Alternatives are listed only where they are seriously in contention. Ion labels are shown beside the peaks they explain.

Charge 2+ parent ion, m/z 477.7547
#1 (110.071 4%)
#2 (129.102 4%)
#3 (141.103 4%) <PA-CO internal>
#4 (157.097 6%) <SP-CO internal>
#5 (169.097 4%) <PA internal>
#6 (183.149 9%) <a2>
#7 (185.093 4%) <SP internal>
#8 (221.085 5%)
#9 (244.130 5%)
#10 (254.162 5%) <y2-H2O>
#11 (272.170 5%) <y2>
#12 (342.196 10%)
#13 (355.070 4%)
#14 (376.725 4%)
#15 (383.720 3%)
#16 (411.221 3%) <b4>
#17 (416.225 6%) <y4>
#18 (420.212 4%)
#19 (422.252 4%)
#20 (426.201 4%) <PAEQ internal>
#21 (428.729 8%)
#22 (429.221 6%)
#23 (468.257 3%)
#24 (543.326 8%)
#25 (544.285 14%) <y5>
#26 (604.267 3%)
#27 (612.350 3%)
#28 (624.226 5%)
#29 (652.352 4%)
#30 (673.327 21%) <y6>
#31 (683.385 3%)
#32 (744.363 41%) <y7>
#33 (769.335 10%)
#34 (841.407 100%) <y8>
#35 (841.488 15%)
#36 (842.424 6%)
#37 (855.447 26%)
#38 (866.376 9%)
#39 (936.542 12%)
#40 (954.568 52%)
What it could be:
  LPAEQGSPR 99%
Formula: C40H67N13O14; Error: +1.9 ppm; Matched intensity: 51%; Bond coverage: 6 of 8; Protein match: Spectrin beta chain, non-erythrocytic 1 (SPTBN1, Q01082); Location: 2132-2140; Protein's organism: Homo sapiens

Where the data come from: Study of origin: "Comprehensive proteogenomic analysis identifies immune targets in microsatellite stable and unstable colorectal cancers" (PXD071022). Species of origin: Homo sapiens. The sample: material: primary tumor tissue (colon); clinical group: colorectal adenocarcinoma; extract: HLA class I peptides (W6/32 immunoprecipitation). A protease was not used on the sample before the peptides were measured. Recorded on Orbitrap Ascend.